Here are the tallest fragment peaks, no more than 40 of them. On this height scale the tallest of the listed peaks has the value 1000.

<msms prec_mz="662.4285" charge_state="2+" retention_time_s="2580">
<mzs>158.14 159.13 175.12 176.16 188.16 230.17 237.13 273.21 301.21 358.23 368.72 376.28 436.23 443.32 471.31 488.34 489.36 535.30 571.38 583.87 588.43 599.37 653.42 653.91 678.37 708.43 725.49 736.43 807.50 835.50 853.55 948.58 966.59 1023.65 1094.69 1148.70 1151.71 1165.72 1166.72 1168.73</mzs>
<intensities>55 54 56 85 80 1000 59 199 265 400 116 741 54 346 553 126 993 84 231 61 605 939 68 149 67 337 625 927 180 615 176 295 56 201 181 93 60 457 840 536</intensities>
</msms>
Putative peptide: [TMT6plex]-AGLQHVLK[TMT6plex]
Confidence: high, 99%
Not ruled out: none in contention
Chemical formula: C55[13C]8H108N14[15N]2O14
Monoisotopic mass: 1322.8440 Da
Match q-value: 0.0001
Taxon: Drosophila melanogaster
Observed mass: 1322.842 Da
Residues the ladder does not order: none
Assigned peaks: {"376.28": "y1", "489.36": "y2", "588.43": "y3", "725.49": "y4", "853.55": "y5", "1023.65": "y7", "301.21": "b1", "358.23": "b2", "471.31": "b3", "599.37": "b4", "736.43": "b5", "368.72": "b5++", "835.50": "b6", "948.58": "b7", "273.21": "a1", "443.32": "a3", "571.38": "a4", "708.43": "a5", "807.50": "a6", "653.42": "precursor-H2O++", "653.91": "precursor-NH3++", "237.13": "internal-HV", "436.23": "internal-GLQH", "230.17": "tag ion"}

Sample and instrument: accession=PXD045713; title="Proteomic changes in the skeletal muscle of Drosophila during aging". The sample analysed here came from Drosophila melanogaster. Proteolytic enzyme: trypsin. Which instrument and fragmentation? Orbitrap Fusion and HCD.